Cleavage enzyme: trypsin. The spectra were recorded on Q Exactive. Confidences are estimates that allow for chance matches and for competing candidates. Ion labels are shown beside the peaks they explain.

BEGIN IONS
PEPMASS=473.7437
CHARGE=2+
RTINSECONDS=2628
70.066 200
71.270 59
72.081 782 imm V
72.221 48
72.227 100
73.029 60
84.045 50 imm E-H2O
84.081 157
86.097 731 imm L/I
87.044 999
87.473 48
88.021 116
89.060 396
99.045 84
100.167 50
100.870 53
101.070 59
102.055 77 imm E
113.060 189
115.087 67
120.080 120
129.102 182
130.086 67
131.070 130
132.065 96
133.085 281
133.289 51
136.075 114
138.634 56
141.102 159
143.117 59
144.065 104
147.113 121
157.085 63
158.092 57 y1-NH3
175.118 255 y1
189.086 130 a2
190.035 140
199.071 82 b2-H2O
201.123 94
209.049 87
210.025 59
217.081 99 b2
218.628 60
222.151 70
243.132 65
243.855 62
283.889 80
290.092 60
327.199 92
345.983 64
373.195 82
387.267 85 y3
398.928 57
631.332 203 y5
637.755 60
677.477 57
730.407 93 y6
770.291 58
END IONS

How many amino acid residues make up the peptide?
Peptide length = 8 residues.

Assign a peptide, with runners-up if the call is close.
DTVEDLVR (90%)

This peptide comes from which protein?
Formyltetrahydrofolate deformylase (purU, A0A0K2G6V3), residues 249 to 256.

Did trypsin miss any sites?
No site was missed.

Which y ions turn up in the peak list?
y1, y3, y5 and y6.